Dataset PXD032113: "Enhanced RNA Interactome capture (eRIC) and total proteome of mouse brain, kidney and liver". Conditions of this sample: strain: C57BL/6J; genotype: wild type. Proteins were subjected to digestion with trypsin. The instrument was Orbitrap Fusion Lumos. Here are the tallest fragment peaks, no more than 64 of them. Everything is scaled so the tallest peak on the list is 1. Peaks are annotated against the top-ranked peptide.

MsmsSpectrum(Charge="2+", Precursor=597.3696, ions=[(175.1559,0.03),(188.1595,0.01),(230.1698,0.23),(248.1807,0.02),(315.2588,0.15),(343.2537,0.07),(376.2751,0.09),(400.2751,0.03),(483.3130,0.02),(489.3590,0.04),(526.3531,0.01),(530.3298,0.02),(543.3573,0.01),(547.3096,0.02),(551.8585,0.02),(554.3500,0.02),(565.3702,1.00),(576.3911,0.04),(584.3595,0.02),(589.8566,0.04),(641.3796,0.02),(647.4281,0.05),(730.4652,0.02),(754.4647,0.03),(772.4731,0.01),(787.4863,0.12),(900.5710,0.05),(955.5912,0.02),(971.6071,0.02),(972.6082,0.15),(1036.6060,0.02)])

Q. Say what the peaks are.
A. 565.3702: prec-CH4SO^2, 230.1698: cleaved tag, 315.2588: a1, 787.4863: y6-CH4SO, 376.2751: y1, 343.2537: b1, 647.4281: y4, 489.3590: y2, 576.3911: y3, 400.2751: b2, 754.4647: b6-CH4SO, 641.3796: b5-CH4SO, 554.3500: b4-CH4SO, 483.3130: b3-CH4SO, 730.4652: y5-CH4SO, 547.3096: b3

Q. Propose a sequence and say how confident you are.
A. (tmt)-IGM(ox)ASLK(tmt)
Probability: 0.98

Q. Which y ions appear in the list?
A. y1, y2, y3 and y4.

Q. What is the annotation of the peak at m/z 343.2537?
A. The ion observed at m/z 343.2537 is b1. It represents the first residue (I), charge 1+.

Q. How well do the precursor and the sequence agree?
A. The error is -0.7 ppm relative to the theoretical m/z of 597.3700.